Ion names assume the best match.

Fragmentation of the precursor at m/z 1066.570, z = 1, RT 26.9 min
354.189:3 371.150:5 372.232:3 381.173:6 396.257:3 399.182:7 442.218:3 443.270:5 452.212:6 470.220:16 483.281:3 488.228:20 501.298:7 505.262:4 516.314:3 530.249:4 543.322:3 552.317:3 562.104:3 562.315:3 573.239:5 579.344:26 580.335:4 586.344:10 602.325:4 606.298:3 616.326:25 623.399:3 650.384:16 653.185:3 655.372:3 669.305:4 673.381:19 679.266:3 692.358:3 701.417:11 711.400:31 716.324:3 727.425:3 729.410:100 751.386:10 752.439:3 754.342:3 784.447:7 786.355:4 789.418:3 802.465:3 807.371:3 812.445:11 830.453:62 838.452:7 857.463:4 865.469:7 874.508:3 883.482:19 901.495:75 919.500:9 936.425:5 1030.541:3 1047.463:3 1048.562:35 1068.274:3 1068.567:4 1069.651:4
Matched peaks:
- y_5+, 579.344
- y_6+ +A, 650.384
- y_8+ +ST, 838.452
- b_5+, 488.228
- b_6+ +K, 616.326
- b_7+ +L, 729.410
- b_8+ +T, 830.453
- b_9+ +A, 901.495
- y_5-NH3+, 562.315
- y_9-H2O+, 919.500
- b_5-H2O+, 470.220
- b_7-H2O+, 711.400
- b_8-H2O+, 812.445
- b_9-H2O+, 883.482
- a_7+, 701.417
- a_8+, 802.465
- prec-H2O+, 1048.562
Sequence: EVSTAKLTAF
Confidence: 99%
PTMs: none
Elemental formula: C48H79N11O16
Share of listed intensity explained: 69%
Protein's organism: Homo sapiens
Measured neutral mass: 1065.563 Da

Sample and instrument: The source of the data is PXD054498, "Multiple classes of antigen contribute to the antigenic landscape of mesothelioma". The sample was taken from Homo sapiens. Sample details: material: pleural effusion cells; clinical group: epithelioid malignant pleural mesothelioma; extract: HLA class I peptides (W6/32 immunoprecipitation). Digestion protocol: none (no protease). The instrument in this experiment was Bruker Daltonics timsTOF series.